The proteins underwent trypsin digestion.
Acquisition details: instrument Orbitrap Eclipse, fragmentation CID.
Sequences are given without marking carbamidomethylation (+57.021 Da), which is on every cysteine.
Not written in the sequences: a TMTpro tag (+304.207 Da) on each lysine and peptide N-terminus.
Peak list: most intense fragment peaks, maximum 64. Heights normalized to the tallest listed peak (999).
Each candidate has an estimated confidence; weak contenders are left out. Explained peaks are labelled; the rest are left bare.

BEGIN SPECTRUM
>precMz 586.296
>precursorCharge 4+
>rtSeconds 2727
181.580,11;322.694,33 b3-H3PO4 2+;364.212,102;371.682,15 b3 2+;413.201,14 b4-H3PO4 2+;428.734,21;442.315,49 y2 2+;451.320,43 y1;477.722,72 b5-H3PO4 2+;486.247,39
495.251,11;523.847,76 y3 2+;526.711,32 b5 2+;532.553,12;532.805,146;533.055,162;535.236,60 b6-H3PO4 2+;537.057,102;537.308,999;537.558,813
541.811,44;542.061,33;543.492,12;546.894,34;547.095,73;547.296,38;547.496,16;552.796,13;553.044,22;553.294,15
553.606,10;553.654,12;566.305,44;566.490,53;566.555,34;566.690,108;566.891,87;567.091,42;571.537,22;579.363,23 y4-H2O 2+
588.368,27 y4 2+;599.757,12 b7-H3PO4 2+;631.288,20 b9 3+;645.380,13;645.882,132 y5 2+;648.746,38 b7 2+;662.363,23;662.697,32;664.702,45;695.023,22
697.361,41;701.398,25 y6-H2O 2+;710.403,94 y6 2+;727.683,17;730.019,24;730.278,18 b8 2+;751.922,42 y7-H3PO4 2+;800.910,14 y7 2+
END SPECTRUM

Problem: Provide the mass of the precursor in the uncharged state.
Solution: 2341.155 Da, obtained as 4 × (m/z − 1.00728).

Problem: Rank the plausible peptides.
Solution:
1) RNS[Phospho]T[Phospho]EDEYKK - 0.99

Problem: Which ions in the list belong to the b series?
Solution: b3, b5, b7, b8 and b9.

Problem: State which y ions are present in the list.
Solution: y1, y2, y3, y4, y5, y6 and y7.

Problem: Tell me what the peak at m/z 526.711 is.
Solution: m/z 526.711 is assigned as b5 2+, that is, the first 5 residues (RNSTE), charge 2+.

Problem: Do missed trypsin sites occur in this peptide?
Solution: Total missed: 2 (after R1 and K9).